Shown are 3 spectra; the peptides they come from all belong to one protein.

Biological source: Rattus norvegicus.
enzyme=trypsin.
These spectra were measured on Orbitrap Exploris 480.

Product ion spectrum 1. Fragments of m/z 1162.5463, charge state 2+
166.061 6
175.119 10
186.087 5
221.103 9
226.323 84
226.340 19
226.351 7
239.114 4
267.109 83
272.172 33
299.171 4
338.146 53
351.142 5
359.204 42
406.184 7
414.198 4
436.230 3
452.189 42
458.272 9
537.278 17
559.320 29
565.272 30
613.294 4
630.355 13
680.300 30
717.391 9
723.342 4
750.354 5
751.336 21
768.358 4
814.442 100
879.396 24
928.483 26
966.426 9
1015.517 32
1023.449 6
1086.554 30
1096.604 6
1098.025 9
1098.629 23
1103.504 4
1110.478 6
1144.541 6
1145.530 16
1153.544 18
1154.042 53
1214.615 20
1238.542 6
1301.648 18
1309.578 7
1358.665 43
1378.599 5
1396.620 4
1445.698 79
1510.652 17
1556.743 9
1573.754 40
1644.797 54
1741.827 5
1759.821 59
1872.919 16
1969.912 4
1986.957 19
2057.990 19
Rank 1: EHANIDAQSGSQASNPSATVSPR
P(correct): 0.99
Close rivals: nothing close
Peak annotations:
166.061 6 ?
175.119 10 y1
186.087 5 int. AN
221.103 9 ?
226.323 84 ?
226.340 19 ?
226.351 7 ?
239.114 4 a2
267.109 83 b2
272.172 33 y2
299.171 4 int. ANI
338.146 53 b3
351.142 5 ?
359.204 42 y3
406.184 7 ?
414.198 4 int. ANID
436.230 3 int. HANI
452.189 42 b4
458.272 9 y4
537.278 17 a5
559.320 29 y5
565.272 30 b5
613.294 4 ?
630.355 13 y6
680.300 30 b6
717.391 9 y7
723.342 4 a7
750.354 5 ?
751.336 21 b7
768.358 4 ?
814.442 100 y8
879.396 24 b8
928.483 26 y9
966.426 9 b9
1015.517 32 y10
1023.449 6 b10
1086.554 30 y11
1096.604 6 ?
1098.025 9 y22++
1098.629 23 ?
1103.504 4 ?
1110.478 6 b11
1144.541 6 ?
1145.530 16 ?
1153.544 18 prec-H2O++
1154.042 53 prec-NH3++
1214.615 20 y12
1238.542 6 b12
1301.648 18 y13
1309.578 7 b13
1358.665 43 y14
1378.599 5 b14-H2O
1396.620 4 b14
1445.698 79 y15
1510.652 17 b15
1556.743 9 y16-NH3
1573.754 40 y16
1644.797 54 y17
1741.827 5 ?
1759.821 59 y18
1872.919 16 y19
1969.912 4 y20-NH3
1986.957 19 y20
2057.990 19 y21

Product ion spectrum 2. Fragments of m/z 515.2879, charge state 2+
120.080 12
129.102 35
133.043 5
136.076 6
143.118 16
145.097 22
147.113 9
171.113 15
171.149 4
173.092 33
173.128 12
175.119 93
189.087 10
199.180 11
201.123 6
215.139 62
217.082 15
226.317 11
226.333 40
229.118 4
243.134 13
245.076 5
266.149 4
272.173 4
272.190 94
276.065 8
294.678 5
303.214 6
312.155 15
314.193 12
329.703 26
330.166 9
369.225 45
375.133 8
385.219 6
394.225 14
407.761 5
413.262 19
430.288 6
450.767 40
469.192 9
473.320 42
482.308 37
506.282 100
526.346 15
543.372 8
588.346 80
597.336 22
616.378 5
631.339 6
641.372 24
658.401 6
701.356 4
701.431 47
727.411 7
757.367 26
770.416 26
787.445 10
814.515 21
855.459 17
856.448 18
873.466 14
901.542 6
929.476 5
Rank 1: ELEDLVRR
P(correct): 0.99
Close rivals: nothing close
Peak annotations:
120.080 12 ?
129.102 35 ?
133.043 5 ?
136.076 6 ?
143.118 16 ?
145.097 22 ?
147.113 9 ?
171.113 15 ?
171.149 4 ?
173.092 33 ?
173.128 12 ?
175.119 93 y1
189.087 10 ?
199.180 11 ?
201.123 6 int. DL-CO
215.139 62 a2
217.082 15 ?
226.317 11 ?
226.333 40 ?
229.118 4 int. DL
243.134 13 b2
245.076 5 int. ED
266.149 4 ?
272.173 4 ?
272.190 94 y4++
276.065 8 ?
294.678 5 ?
303.214 6 ?
312.155 15 ?
314.193 12 y2-NH3
329.703 26 y5++
330.166 9 ?
369.225 45 ?
375.133 8 ?
385.219 6 y6-H2O++
394.225 14 y6++
407.761 5 ?
413.262 19 y3-NH3
430.288 6 y3
450.767 40 y7++
469.192 9 b4-H2O
473.320 42 ?
482.308 37 ?
506.282 100 prec-H2O++
526.346 15 y4-NH3
543.372 8 y4
588.346 80 ?
597.336 22 ?
616.378 5 ?
631.339 6 ?
641.372 24 y5-NH3
658.401 6 y5
701.356 4 ?
701.431 47 ?
727.411 7 ?
757.367 26 ?
770.416 26 y6-NH3
787.445 10 y6
814.515 21 ?
855.459 17 b7
856.448 18 ?
873.466 14 ?
901.542 6 ?
929.476 5 ?
Probable second peptide in the scan: ESLIDGIKR (2+, m/z 515.80): 217.08 (b2); 303.21 (y2); 330.17 (b3); 473.32 (y4); 588.35 (y5); 701.43 (y6); 814.52 (y7); 901.54 (y8)

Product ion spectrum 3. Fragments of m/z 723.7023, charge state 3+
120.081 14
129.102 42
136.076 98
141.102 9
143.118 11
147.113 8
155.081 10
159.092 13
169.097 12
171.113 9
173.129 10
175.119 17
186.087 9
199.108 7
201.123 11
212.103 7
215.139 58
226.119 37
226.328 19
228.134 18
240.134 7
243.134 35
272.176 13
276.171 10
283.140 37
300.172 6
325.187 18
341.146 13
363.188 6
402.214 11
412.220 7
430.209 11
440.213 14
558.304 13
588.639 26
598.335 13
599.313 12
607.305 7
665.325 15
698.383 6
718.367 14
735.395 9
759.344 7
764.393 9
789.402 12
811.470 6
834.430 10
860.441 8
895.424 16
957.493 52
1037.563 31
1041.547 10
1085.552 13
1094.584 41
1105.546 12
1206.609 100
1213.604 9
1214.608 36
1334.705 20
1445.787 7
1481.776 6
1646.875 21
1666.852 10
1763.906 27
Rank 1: ELYPGQFKPTIC(+57.02)HYFIR
P(correct): 0.99
Close rivals: nothing close
Peak annotations:
120.081 14 imm. F
129.102 42 ?
136.076 98 imm. Y
141.102 9 ?
143.118 11 ?
147.113 8 ?
155.081 10 ?
159.092 13 ?
169.097 12 ?
171.113 9 ?
173.129 10 ?
175.119 17 y1
186.087 9 ?
199.108 7 ?
201.123 11 ?
212.103 7 ?
215.139 58 a2
226.119 37 ?
226.328 19 ?
228.134 18 ?
240.134 7 ?
243.134 35 b2
272.176 13 ?
276.171 10 ?
283.140 37 int. PGQ
300.172 6 ?
325.187 18 ?
341.146 13 ?
363.188 6 ?
402.214 11 ?
412.220 7 ?
430.209 11 int. PGQF
440.213 14 ?
558.304 13 int. PGQFK
588.639 26 y14+++
598.335 13 y4
599.313 12 ?
607.305 7 ?
665.325 15 ?
698.383 6 ?
718.367 14 y5-NH3
735.395 9 y5
759.344 7 ?
764.393 9 ?
789.402 12 ?
811.470 6 ?
834.430 10 ?
860.441 8 ?
895.424 16 y6
957.493 52 ?
1037.563 31 ?
1041.547 10 ?
1085.552 13 ?
1094.584 41 ?
1105.546 12 ?
1206.609 100 y9
1213.604 9 ?
1214.608 36 ?
1334.705 20 y10
1445.787 7 ?
1481.776 6 y11
1646.875 21 ?
1666.852 10 y13
1763.906 27 y14
Probable second peptide in the scan: ISPQVPNEVLGPELVHVSEK (3+, m/z 724.39): 147.11 (y1); 201.12 (b2); 363.19 (y3); 599.31 (y5); 698.38 (y6); 811.47 (y7); 1037.56 (y9); 1094.58 (y10); 1646.88 (y15)

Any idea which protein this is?
NAD-dependent protein deacetylase sirtuin-2 (Sirt2, Q5RJQ4).

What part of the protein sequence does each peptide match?
ELYPGQFKPTICHYFIR (100-116), ELEDLVRR (302-309), EHANIDAQSGSQASNPSATVSPR (310-332).

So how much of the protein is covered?
48/350 residues (14%).